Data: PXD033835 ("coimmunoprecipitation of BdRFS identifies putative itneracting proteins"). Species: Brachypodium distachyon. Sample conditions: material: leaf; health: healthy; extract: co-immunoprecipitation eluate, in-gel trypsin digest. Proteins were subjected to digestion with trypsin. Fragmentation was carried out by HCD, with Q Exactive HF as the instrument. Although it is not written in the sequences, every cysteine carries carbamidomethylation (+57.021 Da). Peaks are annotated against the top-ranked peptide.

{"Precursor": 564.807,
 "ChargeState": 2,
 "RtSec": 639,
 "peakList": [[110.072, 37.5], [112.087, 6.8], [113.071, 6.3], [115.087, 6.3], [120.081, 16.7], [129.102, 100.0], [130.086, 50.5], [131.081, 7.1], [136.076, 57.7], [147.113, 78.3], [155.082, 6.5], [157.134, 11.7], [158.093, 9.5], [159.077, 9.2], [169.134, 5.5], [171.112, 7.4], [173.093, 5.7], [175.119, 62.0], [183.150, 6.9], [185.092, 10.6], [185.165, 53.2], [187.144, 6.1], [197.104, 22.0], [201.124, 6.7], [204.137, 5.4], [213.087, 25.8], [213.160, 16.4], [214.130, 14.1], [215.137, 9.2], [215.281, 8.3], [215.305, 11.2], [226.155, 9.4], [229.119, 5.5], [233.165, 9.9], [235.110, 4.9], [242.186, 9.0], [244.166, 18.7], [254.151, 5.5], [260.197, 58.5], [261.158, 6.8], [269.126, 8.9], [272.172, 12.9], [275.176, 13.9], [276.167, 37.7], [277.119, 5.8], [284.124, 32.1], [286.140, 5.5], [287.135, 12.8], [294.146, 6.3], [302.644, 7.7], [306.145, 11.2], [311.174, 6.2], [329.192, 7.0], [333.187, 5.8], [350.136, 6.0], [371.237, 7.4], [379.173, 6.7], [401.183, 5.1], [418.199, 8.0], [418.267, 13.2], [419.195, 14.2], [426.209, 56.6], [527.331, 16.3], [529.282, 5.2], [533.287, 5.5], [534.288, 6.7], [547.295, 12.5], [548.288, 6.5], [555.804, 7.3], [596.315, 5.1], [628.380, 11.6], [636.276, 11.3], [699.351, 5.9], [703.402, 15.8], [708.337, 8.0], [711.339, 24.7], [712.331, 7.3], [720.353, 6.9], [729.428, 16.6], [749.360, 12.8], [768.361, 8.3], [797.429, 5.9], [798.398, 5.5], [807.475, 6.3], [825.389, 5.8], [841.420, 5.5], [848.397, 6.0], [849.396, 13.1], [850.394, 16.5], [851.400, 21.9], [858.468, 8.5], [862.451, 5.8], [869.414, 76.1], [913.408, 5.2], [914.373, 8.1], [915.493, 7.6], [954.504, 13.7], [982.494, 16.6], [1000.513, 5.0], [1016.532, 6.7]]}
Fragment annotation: {"y1": 147.113, "y2": 260.197, "y6": 807.475, "y8++": 529.282, "b2": 159.077, "b7": 869.414, "b8": 982.494, "y1-H2O": 129.102, "y1-NH3": 130.086, "y2-H2O": 242.186, "b7-H2O": 851.400, "b7-H2O++": 426.209, "a2": 131.081, "a3": 294.146, "a7": 841.420, "a8": 954.504, "p-H2O++": 555.804, "int YLRY": 596.315, "Imm-R-NH3": 112.087, "Imm-Y": 136.076}
Assignment: ASYLRYDLK
Estimated probability: 98%
Runners-up: n/a
Share of listed intensity explained: 39%
Protein: Uncharacterized protein (BRADI_1g25430v3, A0A2K2DL14)
Protein positions: 202-210
Taxon: Brachypodium distachyon